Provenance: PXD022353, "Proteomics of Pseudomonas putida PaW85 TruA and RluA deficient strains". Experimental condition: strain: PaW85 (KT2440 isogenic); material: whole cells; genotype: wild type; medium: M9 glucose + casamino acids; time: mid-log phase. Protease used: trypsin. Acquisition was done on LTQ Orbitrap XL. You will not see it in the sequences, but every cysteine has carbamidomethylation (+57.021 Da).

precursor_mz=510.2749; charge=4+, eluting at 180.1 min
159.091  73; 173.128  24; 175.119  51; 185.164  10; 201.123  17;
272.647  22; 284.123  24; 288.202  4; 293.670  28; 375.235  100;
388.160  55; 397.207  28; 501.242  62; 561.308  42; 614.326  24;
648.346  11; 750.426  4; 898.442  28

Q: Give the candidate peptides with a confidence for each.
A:
1. SYHLIIGDKLYSSWSLR, high

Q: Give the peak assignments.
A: 175.119 [y1], 288.202 [y2], 375.235 [y3], 561.308 [y4], 648.346 [y5], 898.442 [y7], 388.160 [b3], 501.242 [b4], 614.326 [b5], 272.647 [y4-NH3 2+], 173.128 [int SL-CO], 201.123 [int SL], 159.091 [Imm-W]

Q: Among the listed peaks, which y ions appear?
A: y1, y2, y3, y4, y5 and y7.

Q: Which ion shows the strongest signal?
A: The ion observed at m/z 375.235 is y3. It represents the last 3 residues (SLR), charge 1+.

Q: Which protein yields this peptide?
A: Glutathione S-transferase family protein (PP_1347, Q88N68), residues 2 to 18.

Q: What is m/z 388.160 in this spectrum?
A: What appears at m/z 388.160 is b3, namely the first 3 residues (SYH), charge 1+.